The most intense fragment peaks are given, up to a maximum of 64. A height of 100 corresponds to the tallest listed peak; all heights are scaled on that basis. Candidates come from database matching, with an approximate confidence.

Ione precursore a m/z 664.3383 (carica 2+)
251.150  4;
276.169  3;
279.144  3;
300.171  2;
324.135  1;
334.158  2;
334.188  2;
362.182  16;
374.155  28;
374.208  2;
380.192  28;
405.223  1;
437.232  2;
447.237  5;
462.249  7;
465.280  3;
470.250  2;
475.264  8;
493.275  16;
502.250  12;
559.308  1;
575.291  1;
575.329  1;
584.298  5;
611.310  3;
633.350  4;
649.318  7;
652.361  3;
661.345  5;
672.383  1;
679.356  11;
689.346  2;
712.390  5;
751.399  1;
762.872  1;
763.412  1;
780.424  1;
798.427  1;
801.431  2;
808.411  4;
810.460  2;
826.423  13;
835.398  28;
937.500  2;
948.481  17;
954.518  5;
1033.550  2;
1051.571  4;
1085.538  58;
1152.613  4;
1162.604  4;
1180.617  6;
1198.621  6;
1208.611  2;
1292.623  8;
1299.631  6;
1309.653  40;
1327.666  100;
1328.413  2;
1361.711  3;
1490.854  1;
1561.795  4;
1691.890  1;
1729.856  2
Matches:
- EIHLPSLPM[+15.9949]M[+15.9949]K, 90%
Formula: C58H98N14O17S2 | Precursor mass error: -4.2 ppm | Bond coverage: 4 of 10 | Protein match: F-box and WD-40 domain protein 19 (Fbxw19, Q8C2W8) | Taxon: Mus musculus | Measured neutral mass: 1326.662 Da | Order not shown by the fragments: P5-K11
Fragment ions:
* 835.40 = y7
* 948.48 = y8 +L
* 1085.54 = y9 +H
* 1198.62 = y10 +I
* 380.19 = b3 +EIH
* 493.28 = b4 +L
* 1180.62 = y10-H2O
* 362.18 = b3-H2O
* 475.26 = b4-H2O
* 465.28 = a4
* 1327.67 = prec

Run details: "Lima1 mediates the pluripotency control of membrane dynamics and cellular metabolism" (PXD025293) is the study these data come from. Sample: Mus musculus. Sample details: treatment: proximity-dependent biotinylation of Lima1 interactors; extract: anti-biotin antibody enrichment of biotinylated peptides. Digest: trypsin. The peptides were measured on timsTOF Pro. These are deconvoluted peaks, so an ion of higher charge, the precursor included, can appear at its 1+ m/z.